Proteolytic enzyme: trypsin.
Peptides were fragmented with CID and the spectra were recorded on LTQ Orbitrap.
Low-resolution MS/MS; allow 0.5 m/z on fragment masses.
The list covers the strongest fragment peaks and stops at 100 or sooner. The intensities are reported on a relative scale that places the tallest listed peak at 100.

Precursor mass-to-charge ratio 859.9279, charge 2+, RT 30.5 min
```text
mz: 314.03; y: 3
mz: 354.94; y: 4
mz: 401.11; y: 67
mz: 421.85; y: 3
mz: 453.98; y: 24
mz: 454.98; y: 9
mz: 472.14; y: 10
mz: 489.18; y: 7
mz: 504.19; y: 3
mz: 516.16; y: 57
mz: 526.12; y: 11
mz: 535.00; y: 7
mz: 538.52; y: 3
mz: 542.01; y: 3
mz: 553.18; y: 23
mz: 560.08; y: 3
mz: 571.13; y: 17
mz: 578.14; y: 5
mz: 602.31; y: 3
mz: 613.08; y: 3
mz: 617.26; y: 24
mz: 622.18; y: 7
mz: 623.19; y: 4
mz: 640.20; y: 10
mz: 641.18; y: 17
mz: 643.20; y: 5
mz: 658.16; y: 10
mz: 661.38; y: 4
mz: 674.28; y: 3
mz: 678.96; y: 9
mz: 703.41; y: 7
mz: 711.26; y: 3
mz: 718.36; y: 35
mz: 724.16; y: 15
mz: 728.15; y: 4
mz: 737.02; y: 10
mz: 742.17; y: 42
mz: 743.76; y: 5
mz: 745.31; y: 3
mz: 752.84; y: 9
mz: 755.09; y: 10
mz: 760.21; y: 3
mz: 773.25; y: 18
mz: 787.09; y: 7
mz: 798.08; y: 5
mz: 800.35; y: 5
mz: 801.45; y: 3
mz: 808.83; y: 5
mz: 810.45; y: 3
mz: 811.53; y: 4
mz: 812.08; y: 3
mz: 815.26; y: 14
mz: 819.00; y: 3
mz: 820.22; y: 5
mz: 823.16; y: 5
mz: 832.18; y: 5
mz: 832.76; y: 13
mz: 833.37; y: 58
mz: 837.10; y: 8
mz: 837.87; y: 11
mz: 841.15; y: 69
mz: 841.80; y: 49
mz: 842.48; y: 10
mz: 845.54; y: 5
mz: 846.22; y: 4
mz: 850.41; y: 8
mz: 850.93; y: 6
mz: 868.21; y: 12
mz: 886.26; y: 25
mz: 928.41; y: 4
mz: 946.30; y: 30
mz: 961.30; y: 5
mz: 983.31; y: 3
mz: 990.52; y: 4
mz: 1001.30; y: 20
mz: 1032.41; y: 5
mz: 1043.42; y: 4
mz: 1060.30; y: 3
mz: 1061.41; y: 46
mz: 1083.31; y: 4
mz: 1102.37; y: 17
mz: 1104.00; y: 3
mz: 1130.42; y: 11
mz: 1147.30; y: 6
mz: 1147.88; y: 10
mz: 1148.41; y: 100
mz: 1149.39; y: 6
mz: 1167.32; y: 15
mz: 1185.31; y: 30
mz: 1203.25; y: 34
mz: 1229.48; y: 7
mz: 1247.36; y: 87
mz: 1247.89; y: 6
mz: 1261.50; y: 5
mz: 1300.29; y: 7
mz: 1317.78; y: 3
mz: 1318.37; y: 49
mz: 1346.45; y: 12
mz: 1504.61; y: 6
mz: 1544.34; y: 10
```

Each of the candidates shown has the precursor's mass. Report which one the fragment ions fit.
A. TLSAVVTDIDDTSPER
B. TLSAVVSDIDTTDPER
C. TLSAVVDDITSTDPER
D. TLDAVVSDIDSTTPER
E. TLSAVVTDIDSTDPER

Best fit: B
Per candidate, the matched b and y ions number 14 for A, 23 for B, 16 for C, 6 for D and 17 for E.

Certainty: 0.99
Peaks accounted for:
| m/z | ion |
|---|---|
| 401.11 | y3 |
| 516.16 | y4 |
| 617.26 | y5 |
| 718.36 | y6 |
| 833.37 | y7 |
| 946.30 | y8 |
| 1061.41 | y9 |
| 1148.41 | y10 |
| 1247.36 | y11 |
| 1346.45 | y12 |
| 1504.61 | y14 |
| 752.84 | y14(2+) |
| 472.14 | b5 |
| 571.13 | b6 |
| 658.16 | b7 |
| 773.25 | b8 |
| 886.26 | b9 |
| 1001.30 | b10 |
| 1102.37 | b11 |
| 1203.25 | b12 |
| 1318.37 | b13 |
| 1544.34 | b15 |
| 815.26 | y7-H2O |
| 928.41 | y8-H2O |
| 1043.42 | y9-H2O |
| 1130.42 | y10-H2O |
| 1229.48 | y11-H2O |
| 354.94 | b4-H2O |
| 453.98 | b5-H2O |
| 553.18 | b6-H2O |
| 640.20 | b7-H2O |
| 755.09 | b8-H2O |
| 868.21 | b9-H2O |
| 983.31 | b10-H2O |
| 1185.31 | b12-H2O |
| 745.31 | a8 |
| 454.98 | b5-H2O iso1 |
| 1149.39 | y10 iso1 |